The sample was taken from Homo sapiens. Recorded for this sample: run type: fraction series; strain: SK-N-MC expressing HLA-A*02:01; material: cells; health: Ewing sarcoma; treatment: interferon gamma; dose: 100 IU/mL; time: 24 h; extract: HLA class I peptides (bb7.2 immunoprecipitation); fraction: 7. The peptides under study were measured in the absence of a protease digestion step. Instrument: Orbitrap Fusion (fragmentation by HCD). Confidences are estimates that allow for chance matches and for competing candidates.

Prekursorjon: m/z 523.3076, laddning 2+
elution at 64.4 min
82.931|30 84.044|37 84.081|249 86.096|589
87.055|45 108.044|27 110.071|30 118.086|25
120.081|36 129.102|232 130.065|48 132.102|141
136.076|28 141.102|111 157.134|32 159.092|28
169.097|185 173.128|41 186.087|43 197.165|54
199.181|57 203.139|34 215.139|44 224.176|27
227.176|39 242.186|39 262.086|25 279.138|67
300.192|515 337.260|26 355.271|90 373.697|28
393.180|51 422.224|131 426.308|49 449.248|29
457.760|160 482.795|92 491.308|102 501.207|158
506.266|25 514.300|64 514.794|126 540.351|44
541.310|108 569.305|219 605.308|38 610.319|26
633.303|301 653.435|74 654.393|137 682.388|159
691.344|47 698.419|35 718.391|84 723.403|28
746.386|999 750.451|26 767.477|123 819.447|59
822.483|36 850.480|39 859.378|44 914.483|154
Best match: KLIANLNM[Oxidation]L
Certainty: very high, 99%
Runners-up: n/a
Modifications: oxidation on M8 | Matched intensity: 33% | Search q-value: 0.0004 | Neutral mass: 1044.601 Da | Stretches of unproven order: K1-L2
Marked peaks: 86.096 is imm(L/I); 84.081 is imm(K-NH3); 457.760 is b8²⁺; 132.102 is y1; 514.794 is precursor-NH3²⁺; 767.477 is b7; 491.308 is precursor-CH4SO²⁺; 355.271 is b3; 653.435 is b6; 279.138 is y2; 514.300 is precursor-H2O²⁺; 393.180 is y3; 426.308 is b4; 691.344 is y6; 87.055 is imm(N); 215.139 is y2-CH4SO; 540.351 is b5; 242.186 is b2; 449.248 is b8-NH3²⁺; 224.176 is b2-H2O; 750.451 is b7-NH3; 337.260 is b3-H2O; 506.266 is y4
Probably co-isolated: RM[Oxidation]LSELPAL (2+, m/z 523.29): 203.139 is y2; 300.192 is y3; 633.303 is b5; 746.386 is b6; 914.483 is b8